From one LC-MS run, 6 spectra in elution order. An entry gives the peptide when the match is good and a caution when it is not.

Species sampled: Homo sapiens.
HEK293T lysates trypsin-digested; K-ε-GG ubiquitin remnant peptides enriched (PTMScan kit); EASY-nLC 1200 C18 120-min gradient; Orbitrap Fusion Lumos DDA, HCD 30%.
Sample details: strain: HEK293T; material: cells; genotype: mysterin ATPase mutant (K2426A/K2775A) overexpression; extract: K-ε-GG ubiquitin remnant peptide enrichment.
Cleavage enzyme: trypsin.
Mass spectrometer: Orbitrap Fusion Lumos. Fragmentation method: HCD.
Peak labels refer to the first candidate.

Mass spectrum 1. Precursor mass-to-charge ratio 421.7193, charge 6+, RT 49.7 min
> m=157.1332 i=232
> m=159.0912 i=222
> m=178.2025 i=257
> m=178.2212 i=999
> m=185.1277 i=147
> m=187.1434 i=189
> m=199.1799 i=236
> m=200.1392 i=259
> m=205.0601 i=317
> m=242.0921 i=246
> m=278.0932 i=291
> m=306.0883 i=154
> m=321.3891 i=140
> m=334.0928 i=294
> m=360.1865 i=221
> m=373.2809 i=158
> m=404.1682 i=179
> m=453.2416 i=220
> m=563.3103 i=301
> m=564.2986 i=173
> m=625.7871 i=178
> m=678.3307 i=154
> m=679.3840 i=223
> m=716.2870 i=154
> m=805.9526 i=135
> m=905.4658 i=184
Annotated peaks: 679.3840 y6, 905.4658 y8, 453.2416 y8 2+, 185.1277 b2, 157.1332 a2
Match: LALK[GG]YHPDKNPDNPEAADKFK - less likely / LALKYHPDK[GG]NPDNPEAADKFK - less likely
The fragments leave the site open.

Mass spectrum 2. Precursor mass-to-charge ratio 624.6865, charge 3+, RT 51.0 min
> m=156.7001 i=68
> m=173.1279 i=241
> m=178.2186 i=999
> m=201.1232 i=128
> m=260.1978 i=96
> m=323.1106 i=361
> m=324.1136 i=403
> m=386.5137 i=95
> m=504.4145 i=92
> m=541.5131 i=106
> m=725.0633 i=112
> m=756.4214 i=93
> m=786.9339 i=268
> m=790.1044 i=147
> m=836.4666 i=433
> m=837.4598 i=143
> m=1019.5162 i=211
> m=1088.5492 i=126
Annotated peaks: 786.9339 y12 2+, 836.4666 y13 2+, 201.1232 b2, 756.4214 b7, 173.1279 a2
Match: TVVNKDVFRDPALK[GG]R - about even / TVVNK[GG]DVFRDPALKR - less likely
The fragments leave the site open.

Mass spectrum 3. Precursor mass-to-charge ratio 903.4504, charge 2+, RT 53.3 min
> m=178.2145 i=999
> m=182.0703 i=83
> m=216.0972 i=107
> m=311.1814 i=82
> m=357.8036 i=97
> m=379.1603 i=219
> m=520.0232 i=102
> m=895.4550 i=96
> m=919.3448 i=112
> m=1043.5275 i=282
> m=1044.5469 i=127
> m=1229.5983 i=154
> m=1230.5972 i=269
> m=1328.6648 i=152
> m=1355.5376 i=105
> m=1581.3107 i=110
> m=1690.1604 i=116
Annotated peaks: 1043.5275 y9, 1229.5983 y10, 1328.6648 y11, 216.0972 b2, 379.1603 b3
Match: TNYVVWGTGK[GG]EGQPR - highly likely
Elemental formula: C79H120N24O25 | Calculated mass: 1804.8856 Da | Order not fixed by the main ion series: T1-N2, G7-R15

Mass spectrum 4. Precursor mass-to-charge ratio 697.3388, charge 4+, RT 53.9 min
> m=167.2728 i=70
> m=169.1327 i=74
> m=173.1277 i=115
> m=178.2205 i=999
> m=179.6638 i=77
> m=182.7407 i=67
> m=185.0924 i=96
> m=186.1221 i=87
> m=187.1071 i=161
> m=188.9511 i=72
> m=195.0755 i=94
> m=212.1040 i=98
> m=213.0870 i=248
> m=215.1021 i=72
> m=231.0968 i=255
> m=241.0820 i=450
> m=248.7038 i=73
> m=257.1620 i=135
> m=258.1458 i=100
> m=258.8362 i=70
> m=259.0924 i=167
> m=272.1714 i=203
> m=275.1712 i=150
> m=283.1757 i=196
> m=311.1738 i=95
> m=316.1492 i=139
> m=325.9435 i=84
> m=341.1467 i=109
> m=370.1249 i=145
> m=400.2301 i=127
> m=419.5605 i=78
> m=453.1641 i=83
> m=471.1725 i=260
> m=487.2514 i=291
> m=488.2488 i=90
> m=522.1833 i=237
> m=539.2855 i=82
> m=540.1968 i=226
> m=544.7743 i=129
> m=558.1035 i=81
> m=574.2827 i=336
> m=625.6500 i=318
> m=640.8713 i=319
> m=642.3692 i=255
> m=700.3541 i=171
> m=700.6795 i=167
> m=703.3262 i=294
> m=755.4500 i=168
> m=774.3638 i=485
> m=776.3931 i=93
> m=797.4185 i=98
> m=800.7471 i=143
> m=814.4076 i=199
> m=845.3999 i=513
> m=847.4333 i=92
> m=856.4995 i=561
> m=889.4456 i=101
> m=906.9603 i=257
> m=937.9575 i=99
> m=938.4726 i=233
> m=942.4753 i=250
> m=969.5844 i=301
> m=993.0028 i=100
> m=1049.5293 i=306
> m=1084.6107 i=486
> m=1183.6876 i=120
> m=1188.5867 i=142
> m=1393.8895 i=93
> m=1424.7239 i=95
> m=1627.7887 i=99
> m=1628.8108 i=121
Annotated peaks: 275.1712 y2, 487.2514 y4, 574.2827 y5, 703.3262 y6, 774.3638 y7, 845.3999 y8, 1188.5867 y10, 1627.7887 y14, 814.4076 y14 2+, 906.9603 y16 2+, 942.4753 y17 2+, 1049.5293 y19 2+, 259.0924 b2, 257.1620 y2-H2O, 258.1458 y2-NH3, 241.0820 b2-H2O, 370.1249 b3-H2O, 471.1725 b4-H2O, 231.0968 a2, 283.1757 int(GKP), 316.1492 int(SID), 341.1467 int(PNE)
Match: EEETSIDVAGKPNEVTK[GG]AAESPDQK - almost certain
Elemental formula: C115H188N32O48 | Calculated mass: 2785.3254 Da | Order not fixed by the main ion series: E3-I6, D7-V8, G10-K11, P12-V15, T16-K17, P22-D23, Q24-K25

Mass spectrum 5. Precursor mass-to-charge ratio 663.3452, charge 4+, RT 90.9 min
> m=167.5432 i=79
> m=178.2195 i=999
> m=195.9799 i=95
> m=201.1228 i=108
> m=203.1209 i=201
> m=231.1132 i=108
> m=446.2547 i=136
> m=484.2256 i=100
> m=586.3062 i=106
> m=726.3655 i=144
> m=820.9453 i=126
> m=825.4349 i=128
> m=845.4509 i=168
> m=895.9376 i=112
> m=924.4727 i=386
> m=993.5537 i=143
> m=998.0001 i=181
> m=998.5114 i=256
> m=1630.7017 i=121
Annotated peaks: 484.2256 y4, 726.3655 y6, 825.4349 y7, 845.4509 y14 2+, 924.4727 y16 2+, 998.0001 y17 2+
Match: GITGVDLFGTTDAVVK[GG]HVLEGHDR - highly likely
Elemental formula: C115H184N34O38 | Calculated mass: 2649.3511 Da | Order not fixed by the main ion series: G1-L7, G9-T10, T11-H17, L19-E20, G21-R24

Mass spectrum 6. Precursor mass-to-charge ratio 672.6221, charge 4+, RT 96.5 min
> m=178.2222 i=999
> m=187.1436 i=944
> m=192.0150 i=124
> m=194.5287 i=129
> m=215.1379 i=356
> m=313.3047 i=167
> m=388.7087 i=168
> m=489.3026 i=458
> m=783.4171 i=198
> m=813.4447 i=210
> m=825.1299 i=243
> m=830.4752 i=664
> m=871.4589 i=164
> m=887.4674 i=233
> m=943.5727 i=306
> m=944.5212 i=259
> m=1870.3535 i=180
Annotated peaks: 489.3026 y5, 830.4752 y8, 943.5727 y9, 887.4674 y16 2+, 825.1299 y23 3+, 215.1379 b2, 813.4447 y8-NH3, 783.4171 b8-H2O, 187.1436 a2
Match: TLTIVDTGIGMTK[GG]ADLINNLGTIAK - less likely / TLTLVDTGIGMTK[GG]ADLINNLGTIAK - less likely
The sequence fits with Ile and with Leu.